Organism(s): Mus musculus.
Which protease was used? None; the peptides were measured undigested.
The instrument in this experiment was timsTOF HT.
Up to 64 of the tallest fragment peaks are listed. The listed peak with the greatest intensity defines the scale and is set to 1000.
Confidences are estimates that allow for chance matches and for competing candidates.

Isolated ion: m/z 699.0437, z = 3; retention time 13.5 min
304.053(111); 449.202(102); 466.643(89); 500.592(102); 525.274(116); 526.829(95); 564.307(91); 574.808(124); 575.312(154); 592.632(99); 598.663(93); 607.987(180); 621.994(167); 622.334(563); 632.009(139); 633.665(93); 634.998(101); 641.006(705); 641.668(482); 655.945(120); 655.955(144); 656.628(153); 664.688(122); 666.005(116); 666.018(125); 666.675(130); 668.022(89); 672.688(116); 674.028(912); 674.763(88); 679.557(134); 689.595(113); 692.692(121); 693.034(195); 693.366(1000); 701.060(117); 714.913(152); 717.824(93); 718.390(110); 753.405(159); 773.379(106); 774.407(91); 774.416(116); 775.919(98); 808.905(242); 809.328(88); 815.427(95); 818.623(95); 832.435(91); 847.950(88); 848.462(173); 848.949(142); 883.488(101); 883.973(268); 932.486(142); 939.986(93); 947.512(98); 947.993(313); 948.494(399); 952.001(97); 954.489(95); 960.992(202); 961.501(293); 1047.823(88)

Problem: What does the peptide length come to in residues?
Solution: Residues: 19.

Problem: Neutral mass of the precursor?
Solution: Computed: 2094.109 Da. Method: (m/z − 1.00728) × 3.

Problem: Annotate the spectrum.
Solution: 718.390 y7, 574.808 y11^2, 774.416 y14^2, 847.950 y15^2, 947.993 y17^2, 753.405 b13^2, 932.486 b16^2, 960.992 b17^2, 815.427 b7-NH3, 952.001 b17-H2O^2, 693.034 precursor-H2O^3, 693.366 precursor-NH3^3, 449.202 int TEAF, 575.312 y11^2 iso1, 948.494 y17^2 iso1, 961.501 b17^2 iso1

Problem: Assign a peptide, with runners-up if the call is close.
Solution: {"VTEAFKRDTNSKKMNLGVG": 0.90}